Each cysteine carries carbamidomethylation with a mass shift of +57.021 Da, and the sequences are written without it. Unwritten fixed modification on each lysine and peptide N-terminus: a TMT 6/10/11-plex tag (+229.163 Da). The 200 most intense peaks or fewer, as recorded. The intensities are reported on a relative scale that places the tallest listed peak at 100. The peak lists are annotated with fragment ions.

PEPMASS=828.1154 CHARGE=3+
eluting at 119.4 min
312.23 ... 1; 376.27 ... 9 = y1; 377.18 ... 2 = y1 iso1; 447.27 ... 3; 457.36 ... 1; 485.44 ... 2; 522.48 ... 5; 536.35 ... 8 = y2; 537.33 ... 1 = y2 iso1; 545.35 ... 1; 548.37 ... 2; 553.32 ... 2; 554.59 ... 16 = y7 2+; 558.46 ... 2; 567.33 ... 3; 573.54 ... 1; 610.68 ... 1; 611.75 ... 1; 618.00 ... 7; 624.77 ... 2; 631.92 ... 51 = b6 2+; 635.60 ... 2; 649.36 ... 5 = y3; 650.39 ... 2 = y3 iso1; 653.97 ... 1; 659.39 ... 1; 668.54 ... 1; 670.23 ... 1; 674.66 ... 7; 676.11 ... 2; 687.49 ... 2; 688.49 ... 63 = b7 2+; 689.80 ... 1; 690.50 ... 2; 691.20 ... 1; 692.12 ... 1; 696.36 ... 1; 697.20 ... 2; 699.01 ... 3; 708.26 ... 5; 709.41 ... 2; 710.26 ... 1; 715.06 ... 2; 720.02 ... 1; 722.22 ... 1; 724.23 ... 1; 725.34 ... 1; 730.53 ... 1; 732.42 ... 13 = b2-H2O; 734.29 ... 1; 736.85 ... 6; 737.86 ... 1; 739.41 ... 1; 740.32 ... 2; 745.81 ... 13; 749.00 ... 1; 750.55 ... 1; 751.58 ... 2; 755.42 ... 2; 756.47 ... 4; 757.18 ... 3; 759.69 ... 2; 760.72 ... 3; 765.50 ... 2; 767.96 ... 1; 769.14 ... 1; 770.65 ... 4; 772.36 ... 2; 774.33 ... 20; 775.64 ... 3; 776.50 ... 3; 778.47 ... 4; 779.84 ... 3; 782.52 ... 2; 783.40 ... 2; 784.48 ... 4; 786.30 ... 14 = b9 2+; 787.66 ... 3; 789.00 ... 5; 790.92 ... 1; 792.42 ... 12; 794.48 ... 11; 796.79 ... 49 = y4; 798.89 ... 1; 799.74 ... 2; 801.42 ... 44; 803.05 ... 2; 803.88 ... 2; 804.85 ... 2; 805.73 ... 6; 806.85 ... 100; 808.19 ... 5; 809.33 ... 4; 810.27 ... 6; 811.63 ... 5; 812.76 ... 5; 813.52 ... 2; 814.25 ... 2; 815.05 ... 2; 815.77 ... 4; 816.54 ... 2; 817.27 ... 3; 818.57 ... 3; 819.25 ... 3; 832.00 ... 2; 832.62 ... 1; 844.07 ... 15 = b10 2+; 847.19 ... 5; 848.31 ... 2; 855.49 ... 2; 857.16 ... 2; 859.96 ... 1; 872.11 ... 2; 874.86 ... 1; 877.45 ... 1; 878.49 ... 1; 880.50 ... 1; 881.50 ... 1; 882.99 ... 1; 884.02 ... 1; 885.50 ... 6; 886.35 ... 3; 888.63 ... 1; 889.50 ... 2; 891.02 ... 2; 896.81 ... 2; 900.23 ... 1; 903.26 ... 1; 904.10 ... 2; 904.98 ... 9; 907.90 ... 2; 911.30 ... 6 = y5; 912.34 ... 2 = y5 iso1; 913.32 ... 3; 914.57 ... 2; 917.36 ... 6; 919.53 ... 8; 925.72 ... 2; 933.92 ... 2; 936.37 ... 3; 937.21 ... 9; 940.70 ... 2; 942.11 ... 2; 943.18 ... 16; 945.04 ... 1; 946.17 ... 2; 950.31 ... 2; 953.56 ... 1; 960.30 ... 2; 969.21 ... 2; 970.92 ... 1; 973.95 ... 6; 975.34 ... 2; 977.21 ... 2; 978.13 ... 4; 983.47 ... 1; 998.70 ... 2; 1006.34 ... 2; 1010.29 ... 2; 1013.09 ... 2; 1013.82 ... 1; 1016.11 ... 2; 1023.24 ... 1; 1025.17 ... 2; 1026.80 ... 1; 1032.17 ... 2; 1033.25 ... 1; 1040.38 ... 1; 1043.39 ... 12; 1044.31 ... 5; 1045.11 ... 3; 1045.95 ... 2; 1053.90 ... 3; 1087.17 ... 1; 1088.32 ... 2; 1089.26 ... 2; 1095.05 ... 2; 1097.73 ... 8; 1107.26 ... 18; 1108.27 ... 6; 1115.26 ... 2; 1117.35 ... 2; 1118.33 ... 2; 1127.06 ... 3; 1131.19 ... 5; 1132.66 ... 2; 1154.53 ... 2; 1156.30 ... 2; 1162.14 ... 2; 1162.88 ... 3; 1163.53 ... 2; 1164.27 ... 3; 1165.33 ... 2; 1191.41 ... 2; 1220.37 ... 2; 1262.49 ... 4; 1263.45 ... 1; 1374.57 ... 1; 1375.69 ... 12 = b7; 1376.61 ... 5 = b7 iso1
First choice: YKYGYEIPVDM[Oxidation]LCK
Probability correct: 0.99
Molecular formula: C106[13C]12H183N20[15N]3O30S2
Calculated mass: 2481.3256 Da
Source protein: Proteasome subunit alpha type-6 (PSMA6, P60900)
Taxon: Homo sapiens
Neutral mass: 2481.324 Da

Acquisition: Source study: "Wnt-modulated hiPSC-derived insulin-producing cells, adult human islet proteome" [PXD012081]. Sampled organism(s): Homo sapiens. The sample: run type: fraction series; material: hiPSC-derived pancreatic endocrine cells and adult pancreatic islets (mixed in TMT pool); extract: basic pH reversed-phase peptide fraction. Protease: trypsin. Spectra were acquired by CID fragmentation; the instrument was Orbitrap Fusion. Fragment masses are of low resolution, good to about 0.5 m/z.